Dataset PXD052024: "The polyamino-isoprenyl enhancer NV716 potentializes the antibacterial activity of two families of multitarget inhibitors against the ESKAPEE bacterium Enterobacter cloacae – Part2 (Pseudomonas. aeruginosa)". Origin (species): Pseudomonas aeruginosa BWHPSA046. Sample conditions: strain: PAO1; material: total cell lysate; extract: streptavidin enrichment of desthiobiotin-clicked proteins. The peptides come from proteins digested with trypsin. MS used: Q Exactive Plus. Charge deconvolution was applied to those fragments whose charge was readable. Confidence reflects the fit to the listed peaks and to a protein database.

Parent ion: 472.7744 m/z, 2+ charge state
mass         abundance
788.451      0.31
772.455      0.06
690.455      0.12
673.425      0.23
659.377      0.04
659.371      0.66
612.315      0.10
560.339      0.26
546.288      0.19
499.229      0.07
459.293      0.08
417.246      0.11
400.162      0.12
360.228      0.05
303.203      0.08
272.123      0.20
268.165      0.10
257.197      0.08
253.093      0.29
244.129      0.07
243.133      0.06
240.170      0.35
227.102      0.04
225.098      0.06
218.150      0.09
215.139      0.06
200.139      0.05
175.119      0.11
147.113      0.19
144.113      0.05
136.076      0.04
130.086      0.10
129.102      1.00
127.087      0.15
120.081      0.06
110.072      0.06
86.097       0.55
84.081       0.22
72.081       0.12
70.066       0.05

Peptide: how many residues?
Number of residues: 9.

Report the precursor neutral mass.
By the relation M = (m/z − 1.00728) × 2, M is 943.534 Da.

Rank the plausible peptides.
(cam)-VDITGVGVK
Match confidence: 0.85
Other possibilities: another sequence or form (0.15)

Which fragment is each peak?
y1 147.113; y3 303.203; y5 459.293; y6 560.339; y7 673.425; y8 788.451; b2 272.123; y1-NH3 130.086; a1 129.102; a2 244.129; internal IT 215.139; V immonium 72.081; K-NH3 immonium 84.081; L/I immonium 86.097

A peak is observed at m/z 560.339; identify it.
The ion y6 accounts for m/z 560.339: the last 6 residues (TGVGVK), charge 1+.

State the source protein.
2-oxoglutarate carboxylase large subunit (cfiA, A0A072ZGL4), residues 489 to 497 (not unique: other genes encoding it, 3).

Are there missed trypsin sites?
Zero missed sites.